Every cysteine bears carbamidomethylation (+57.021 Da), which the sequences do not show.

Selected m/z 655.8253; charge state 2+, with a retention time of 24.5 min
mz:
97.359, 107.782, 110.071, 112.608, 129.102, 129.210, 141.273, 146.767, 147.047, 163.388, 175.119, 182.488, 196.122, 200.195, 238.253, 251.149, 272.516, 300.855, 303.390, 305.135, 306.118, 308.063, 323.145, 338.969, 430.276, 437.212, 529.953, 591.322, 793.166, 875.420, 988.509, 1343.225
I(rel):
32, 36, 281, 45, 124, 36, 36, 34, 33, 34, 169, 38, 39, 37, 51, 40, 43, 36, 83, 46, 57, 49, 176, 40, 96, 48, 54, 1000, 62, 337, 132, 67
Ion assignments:
- y1, 175.119
- y4, 430.276
- y8, 875.420
- y9, 988.509
- b3, 323.145
- b3-H2O, 305.135
- b3-NH3, 306.118
- Imm-H, 110.071
Putative peptide: ANHLTNDDGVVR
Posterior probability: 0.90
Mods: none | Elemental formula: C53H87N19O20 | Bond coverage: 4 of 11 | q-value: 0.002 | From protein: Putative carboxypeptidase regulatory region-containing (A0A3Q0KNW9) | Position in protein: 1060-1071 | Species: Schistosoma mansoni

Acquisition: In terms of species, the sample is from Schistosoma mansoni. Digestion enzyme: trypsin. These spectra were measured on Q Exactive HF.